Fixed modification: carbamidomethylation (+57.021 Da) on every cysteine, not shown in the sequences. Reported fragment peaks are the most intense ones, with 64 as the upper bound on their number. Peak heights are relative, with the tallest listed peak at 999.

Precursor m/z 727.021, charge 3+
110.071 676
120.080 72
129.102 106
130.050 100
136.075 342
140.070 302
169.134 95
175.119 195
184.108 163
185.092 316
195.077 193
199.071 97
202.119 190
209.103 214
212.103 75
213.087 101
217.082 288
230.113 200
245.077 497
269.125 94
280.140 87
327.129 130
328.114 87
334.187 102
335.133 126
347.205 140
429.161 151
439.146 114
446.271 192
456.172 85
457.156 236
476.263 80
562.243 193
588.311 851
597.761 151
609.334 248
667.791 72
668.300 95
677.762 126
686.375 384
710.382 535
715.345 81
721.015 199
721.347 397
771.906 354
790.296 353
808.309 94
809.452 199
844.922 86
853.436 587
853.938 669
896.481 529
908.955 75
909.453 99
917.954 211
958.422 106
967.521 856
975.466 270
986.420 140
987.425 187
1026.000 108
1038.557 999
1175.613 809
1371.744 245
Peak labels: 175.119 is y1, 347.205 is y3, 446.271 is y4, 609.334 is y5, 710.382 is y6, 809.452 is y7, 896.481 is y8, 967.521 is y9, 1038.557 is y10, 1175.613 is y11, 588.311 is y11(2+), 1371.744 is y13, 686.375 is y13(2+), 771.906 is y15(2+), 853.436 is y16(2+), 917.954 is y17(2+), 975.466 is y18(2+), 1026.000 is y19(2+), 230.113 is b2, 808.309 is b7, 844.922 is y16-NH3(2+), 908.955 is y17-H2O(2+), 909.453 is y17-NH3(2+), 212.103 is b2-H2O, 213.087 is b2-NH3, 327.129 is b3-H2O, 328.114 is b3-NH3, 456.172 is b4-H2O, 457.156 is b4-NH3, 790.296 is b7-H2O, 986.420 is b9-H2O, 562.243 is b10-H2O(2+), 597.761 is b11-H2O(2+), 202.119 is a2, 721.015 is precursor-H2O(3+), 721.347 is precursor-NH3(3+), 199.071 is TD-H2O internal, 209.103 is HA internal, 217.082 is TD internal, 245.077 is DE internal, 269.125 is GNP internal, 280.140 is HAA internal, 334.187 is PVH internal, 335.133 is YGN internal, 476.263 is PVHAA internal, 110.071 is imm. H, 136.075 is imm. Y, 853.938 is y16(2+) iso1
Sequences that fit:
  QTDEYGNPVHAASVTYVATR, probability 0.90
Modified residues: none; Molecular formula: C94H143N27O33; Monoisotopic mass: 2178.0342 Da; Intensity explained: 86%; Observed mass: 2178.041 Da

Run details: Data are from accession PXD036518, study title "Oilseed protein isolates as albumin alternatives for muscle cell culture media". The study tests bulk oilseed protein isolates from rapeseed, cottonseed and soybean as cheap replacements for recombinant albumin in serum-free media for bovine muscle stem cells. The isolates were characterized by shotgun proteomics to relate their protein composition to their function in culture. Sample conditions: organism: Glycine max; material: soybean protein isolate; extract: alkaline extraction, acid precipitation, soluble at pH 7.2, ultrafiltration 3 kDa. Protease: trypsin. Setup: Orbitrap Exploris 480, HCD.